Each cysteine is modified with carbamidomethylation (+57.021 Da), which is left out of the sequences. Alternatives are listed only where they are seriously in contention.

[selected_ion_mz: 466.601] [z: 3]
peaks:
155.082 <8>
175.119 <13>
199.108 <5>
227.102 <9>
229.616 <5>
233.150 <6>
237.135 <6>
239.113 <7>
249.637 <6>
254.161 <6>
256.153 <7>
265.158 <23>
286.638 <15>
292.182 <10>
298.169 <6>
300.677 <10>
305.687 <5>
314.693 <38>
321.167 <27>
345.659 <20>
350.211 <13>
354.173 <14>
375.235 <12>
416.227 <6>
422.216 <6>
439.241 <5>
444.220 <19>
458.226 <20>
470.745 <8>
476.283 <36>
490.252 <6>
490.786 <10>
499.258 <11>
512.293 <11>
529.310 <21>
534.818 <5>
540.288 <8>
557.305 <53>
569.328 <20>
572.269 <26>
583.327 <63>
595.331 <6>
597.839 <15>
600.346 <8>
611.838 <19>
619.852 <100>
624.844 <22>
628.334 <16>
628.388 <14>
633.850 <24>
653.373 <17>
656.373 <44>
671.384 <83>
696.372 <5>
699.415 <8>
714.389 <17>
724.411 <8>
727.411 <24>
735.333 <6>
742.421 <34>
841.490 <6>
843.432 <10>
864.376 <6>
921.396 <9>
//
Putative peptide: GTRELVAPRANTL
P(correct): 99%
PTMs: none; Monoisotopic mass: 1396.7787 Da; Explained intensity: 42%; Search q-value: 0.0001; Organism: Mus musculus; Precursor neutral mass: 1396.781 Da
Fragment assignments: y6 at 671.384 | b11^2 at 583.327 | b5 at 557.305 | b6 at 656.373 | y7 at 742.421 | b12^2 at 633.850 | b7 at 727.411 | b12-H2O^2 at 624.844 | a5 at 529.310 | b4 at 444.220 | y6-H2O at 653.373 | b9^2 at 490.786 | int PRANT at 540.288 | y7-H2O at 724.411 | a7 at 699.415 | y2 at 233.150 | a4 at 416.227 | y8 at 841.490 | int PRAN at 439.241

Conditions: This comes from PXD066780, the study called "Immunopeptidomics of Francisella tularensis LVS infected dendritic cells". Take into account that no protease digestion was applied to these peptides. Which instrument? Q Exactive.